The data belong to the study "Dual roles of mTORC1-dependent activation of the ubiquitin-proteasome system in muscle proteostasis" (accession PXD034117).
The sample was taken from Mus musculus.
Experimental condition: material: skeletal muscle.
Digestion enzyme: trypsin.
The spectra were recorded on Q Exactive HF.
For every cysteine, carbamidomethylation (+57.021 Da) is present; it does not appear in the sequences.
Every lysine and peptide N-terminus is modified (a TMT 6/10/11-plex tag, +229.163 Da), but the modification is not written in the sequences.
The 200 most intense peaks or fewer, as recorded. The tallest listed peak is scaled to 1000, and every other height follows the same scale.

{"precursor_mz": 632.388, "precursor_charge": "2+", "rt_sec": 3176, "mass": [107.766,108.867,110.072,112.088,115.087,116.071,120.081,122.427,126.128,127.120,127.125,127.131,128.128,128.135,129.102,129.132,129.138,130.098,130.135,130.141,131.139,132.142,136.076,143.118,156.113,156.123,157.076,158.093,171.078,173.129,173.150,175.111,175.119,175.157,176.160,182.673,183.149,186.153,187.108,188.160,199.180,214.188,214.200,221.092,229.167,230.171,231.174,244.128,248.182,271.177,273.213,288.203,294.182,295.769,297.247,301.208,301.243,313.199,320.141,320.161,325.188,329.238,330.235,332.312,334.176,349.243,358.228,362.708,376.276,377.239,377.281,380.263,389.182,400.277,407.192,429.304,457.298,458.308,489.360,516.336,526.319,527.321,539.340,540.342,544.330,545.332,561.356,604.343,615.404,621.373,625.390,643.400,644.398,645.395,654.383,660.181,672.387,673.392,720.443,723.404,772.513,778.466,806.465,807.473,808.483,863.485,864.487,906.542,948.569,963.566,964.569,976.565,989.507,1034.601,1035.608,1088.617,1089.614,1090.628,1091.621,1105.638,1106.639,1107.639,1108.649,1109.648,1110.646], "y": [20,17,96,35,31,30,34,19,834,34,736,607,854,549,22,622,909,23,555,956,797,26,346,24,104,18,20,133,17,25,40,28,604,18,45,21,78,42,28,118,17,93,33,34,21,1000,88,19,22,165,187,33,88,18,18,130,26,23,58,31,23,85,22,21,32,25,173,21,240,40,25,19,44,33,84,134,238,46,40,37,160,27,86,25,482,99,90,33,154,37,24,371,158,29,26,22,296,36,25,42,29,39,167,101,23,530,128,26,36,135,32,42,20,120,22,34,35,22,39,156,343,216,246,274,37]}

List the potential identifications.
- AGVSVYGIIR	0.99

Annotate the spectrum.
112.088 = immonium R-NH3 | 126.128 = reporter ion | 127.120 = reporter ion | 127.125 = reporter ion | 127.131 = reporter ion | 128.128 = reporter ion | 128.135 = reporter ion | 129.132 = reporter ion | 129.138 = reporter ion | 130.135 = reporter ion | 130.141 = reporter ion | 131.139 = reporter ion | 132.142 = reporter ion M+1 | 136.076 = immonium Y | 158.093 = y1-NH3 | 175.119 = y1 | 187.108 = internal VS | 221.092 = internal YG | 230.171 = cleaved tag | 231.174 = cleaved tag M+1 | 244.128 = internal GVS | 271.177 = y2-NH3 | 273.213 = a1 | 288.203 = y2 | 301.208 = b1 | 320.161 = internal VYG | 330.235 = a2 | 334.176 = internal YGI | 358.228 = b2 | 407.192 = internal SVYG | 429.304 = a3 | 457.298 = b3 | 458.308 = y4 | 516.336 = a4 | 526.319 = b4-H2O | 527.321 = b4-H2O M+1 | 544.330 = b4 | 545.332 = b4 M+1 | 604.343 = y5-NH3 | 615.404 = a5 | 621.373 = y5 | 625.390 = b5-H2O | 643.400 = b5 | 720.443 = y6 | 778.466 = a6 | 806.465 = b6 | 807.473 = b6 M+1 | 808.483 = b6 M+2 | 863.485 = b7 | 864.487 = b7 M+1 | 906.542 = y8 | 948.569 = a8 | 963.566 = y9 | 964.569 = y9 M+1 | 976.565 = b8

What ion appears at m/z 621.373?
The peak at m/z 621.373 is y5: the last 5 residues (YGIIR), charge 1+.

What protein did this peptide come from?
Carboxymethylenebutenolidase homolog (Cmbl, Q8R1G2), residues 150 to 159.

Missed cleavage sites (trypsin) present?
The peptide contains none.

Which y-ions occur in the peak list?
y1, y2, y4, y5, y6, y8 and y9.